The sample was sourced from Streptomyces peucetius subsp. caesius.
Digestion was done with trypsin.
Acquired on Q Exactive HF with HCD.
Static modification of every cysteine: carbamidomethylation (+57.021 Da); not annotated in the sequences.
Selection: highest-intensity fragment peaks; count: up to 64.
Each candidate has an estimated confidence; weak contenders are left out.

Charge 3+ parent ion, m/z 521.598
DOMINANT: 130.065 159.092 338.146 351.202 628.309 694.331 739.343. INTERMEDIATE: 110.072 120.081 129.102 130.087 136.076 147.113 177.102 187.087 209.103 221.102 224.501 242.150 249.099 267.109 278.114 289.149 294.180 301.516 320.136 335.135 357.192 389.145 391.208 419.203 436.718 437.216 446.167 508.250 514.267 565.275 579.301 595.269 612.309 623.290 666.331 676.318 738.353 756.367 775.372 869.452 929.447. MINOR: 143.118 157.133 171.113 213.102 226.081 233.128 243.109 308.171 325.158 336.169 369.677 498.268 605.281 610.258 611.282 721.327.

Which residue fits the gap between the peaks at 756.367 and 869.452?
The gap equals 113.085 and corresponds to leucine or isoleucine (L/I), which has a residue mass of 113.084.

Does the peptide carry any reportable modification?
None.

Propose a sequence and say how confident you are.
EHAVWALQNYGFK [99%]

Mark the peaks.
- 110.072: Imm-H
- 120.081: Imm-F
- 129.102: y(1)-18
- 130.087: y(1)-17
- 136.076: Imm-Y
- 143.118: AV-28 internal
- 147.113: y(1)
- 159.092: Imm-W
- 171.113: AV internal
- 209.103: HA internal
- 242.150: LQ internal
- 243.109: QN internal
- 249.099: b(2)-18
- 267.109: b(2)
- 278.114: NY internal
- 294.180: y(2)
- 308.171: HAV internal
- 320.136: b(3)-18
- 335.135: NYG internal
- 338.146: b(3)
- 351.202: y(3)
- 357.192: AVW internal
- 419.203: b(4)-18
- 437.216: b(4)
- 514.267: y(4)
- 605.281: b(5)-18
- 611.282: y(5)-17
- 623.290: b(5)
- 628.309: y(5)
- 666.331: a(6)
- 676.318: b(6)-18
- 694.331: b(6)
- 739.343: y(6)-17
- 756.367: y(6)
- 869.452: y(7)